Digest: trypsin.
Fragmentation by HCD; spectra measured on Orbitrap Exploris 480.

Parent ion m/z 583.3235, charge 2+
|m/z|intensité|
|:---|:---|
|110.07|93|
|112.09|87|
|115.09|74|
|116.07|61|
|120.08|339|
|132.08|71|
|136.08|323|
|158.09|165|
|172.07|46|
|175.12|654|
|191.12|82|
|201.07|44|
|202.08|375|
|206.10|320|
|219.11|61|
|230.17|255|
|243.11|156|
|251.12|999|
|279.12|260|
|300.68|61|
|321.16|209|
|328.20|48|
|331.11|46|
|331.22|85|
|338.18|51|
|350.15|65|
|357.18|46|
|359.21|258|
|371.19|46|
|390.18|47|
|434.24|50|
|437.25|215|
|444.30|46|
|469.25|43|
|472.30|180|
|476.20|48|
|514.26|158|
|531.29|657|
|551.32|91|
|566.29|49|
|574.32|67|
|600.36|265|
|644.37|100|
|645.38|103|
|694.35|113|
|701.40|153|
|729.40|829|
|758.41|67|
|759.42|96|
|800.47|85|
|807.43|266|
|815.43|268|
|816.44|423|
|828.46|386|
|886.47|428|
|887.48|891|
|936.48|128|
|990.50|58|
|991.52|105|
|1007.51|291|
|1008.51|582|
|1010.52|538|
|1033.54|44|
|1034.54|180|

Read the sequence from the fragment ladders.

At charge 2+, a precursor m/z of 583.3235 gives a neutral mass of 1164.632 Da.

y ions, from the C-terminus, starting at water plus a proton (19.018):
y1 175.12: +156.10 = R
y2 338.18: +163.06 = Y
y3 437.25: +99.07 = V
y4 566.29: +129.04 = E
y5 694.35: +128.06 = Q
y6 807.43: +113.08 = L/I
From the final y ion to the whole peptide (MH+): 358.21 = E with the terminal +229.16

Start at 1.007 (a proton) and follow the b series from the N-terminus:
b1 359.21: +358.20 = E with the terminal +229.16
b2 472.30: +113.09 = L/I
b3 600.36: +128.06 = Q
b4 729.40: +129.04 = E
b5 828.46: +99.06 = V
b6 991.52: +163.06 = Y
Mass difference, last b ion to MH+ minus H2O: 156.11 = R

(+229.16)-EIQEVYR is the matched peptide, and its calculated mass is 1164.634 Da. Note that the steps do not separate L from I.

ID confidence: 99%
Annotation:
Imm-R-NH3: 112.09
Imm-Y: 136.08
y1-NH3: 158.09
y1: 175.12
tag ion: 230.17
y2-NH3: 321.16
a1: 331.22
y2: 338.18
int(QEV): 357.18
b1: 359.21
int(IQE): 371.19
y3: 437.25
a2: 444.30
b2: 472.30
y4: 566.29
precursor-H2O(2+): 574.32
b3: 600.36
y5: 694.35
a4: 701.40
b4: 729.40
a5: 800.47
y6: 807.43
b5: 828.46
b6: 991.52